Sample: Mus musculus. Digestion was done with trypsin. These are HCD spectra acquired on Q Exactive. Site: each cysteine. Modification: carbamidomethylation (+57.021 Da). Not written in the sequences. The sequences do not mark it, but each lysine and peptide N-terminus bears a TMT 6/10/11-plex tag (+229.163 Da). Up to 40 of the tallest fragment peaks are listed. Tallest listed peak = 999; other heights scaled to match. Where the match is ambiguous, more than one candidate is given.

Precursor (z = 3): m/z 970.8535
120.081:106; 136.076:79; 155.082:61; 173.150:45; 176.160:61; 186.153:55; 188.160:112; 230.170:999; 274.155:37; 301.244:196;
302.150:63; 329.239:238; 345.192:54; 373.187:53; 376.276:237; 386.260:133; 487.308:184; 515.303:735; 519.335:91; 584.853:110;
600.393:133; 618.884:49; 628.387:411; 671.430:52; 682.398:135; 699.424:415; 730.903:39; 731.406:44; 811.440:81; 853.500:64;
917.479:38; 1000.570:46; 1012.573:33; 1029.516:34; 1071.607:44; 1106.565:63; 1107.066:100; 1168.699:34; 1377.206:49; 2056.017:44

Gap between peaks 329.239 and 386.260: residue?
They sit 57.021 apart, and that matches glycine (G) (residue mass 57.021).

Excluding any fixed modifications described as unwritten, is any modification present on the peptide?
Yes, this peptide carries methylation on E18.

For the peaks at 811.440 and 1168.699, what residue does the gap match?
The difference is 357.259, which corresponds to lysine (K) with a TMT 6/10/11-plex tag, residue mass 357.258.

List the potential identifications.
VGEIAPGFAYSEYEKEYE(me)K - strong

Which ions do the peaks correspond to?
376.276 is y1 | 519.335 is y2 | 682.398 is y3 | 811.440 is y4 | 1168.699 is y5 | 584.853 is y5++ | 730.903 is y7++ | 1106.565 is y14++ | 329.239 is b1 | 386.260 is b2 | 515.303 is b3 | 628.387 is b4 | 699.424 is b5 | 853.500 is b7 | 1000.570 is b8 | 1071.607 is b9 | 301.244 is a1 | 487.308 is a3 | 600.393 is a4 | 671.430 is a5 | 155.082 is internal-PG | 302.150 is internal-PGF | 373.187 is internal-APGF | 120.081 is imm. F | 136.076 is imm. Y | 230.170 is whole tag | 731.406 is y7++ 13C | 1107.066 is y14++ 13C